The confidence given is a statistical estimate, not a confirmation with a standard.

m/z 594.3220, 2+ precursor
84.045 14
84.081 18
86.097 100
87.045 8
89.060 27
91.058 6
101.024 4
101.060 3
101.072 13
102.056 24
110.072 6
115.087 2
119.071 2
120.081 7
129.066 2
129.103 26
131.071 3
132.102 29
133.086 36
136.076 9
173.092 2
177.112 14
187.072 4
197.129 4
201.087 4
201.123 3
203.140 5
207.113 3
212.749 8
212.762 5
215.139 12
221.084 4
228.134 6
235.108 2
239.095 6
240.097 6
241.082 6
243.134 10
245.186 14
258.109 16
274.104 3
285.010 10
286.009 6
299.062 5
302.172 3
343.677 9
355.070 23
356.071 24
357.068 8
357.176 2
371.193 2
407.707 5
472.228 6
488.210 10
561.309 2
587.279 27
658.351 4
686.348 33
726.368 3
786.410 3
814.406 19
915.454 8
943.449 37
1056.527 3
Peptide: RESDVVQELL
Probability correct: 99%
Modified residues: none
Theoretical neutral mass: 1186.6194 Da
Precursor error: +8.5 ppm
Bond coverage: 6 of 9
From protein: Ubiquitin carboxyl-terminal hydrolase 36 (USP36, Q9P275)
Position in protein: 1021-1030
Organism: Homo sapiens
Neutral mass: 1186.629 Da
Peak labels: 84.045 = Imm-E-H2O | 86.097 = Imm-L/I | 101.072 = Imm-Q | 102.056 = Imm-E | 132.102 = y1 | 215.139 = int. EL-CO | 228.134 = int. VQ | 240.097 = int. QE-H2O | 243.134 = int. EL | 245.186 = y2 | 258.109 = int. QE | 343.677 = b6++ | 357.176 = int. VQE | 371.193 = int. QEL | 407.707 = b7++ | 472.228 = b8++ | 488.210 = b4 | 587.279 = b5 | 658.351 = a6 | 686.348 = b6 | 786.410 = a7 | 814.406 = b7 | 915.454 = a8 | 943.449 = b8 | 1056.527 = b9

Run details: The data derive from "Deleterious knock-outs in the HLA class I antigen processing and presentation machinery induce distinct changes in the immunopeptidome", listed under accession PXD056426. Species sampled: Homo sapiens. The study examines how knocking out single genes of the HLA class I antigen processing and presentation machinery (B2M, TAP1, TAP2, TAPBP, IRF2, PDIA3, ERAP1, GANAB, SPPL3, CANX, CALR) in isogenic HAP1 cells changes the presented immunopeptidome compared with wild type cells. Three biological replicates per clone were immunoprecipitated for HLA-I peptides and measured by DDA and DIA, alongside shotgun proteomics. Sample conditions: strain: HAP1; material: cultured cells; extract: HLA class I immunopeptides (W6/32 immunoprecipitation). No protease step here; the peptides were measured undigested. Fragmentation by HCD; spectra measured on Q Exactive HF.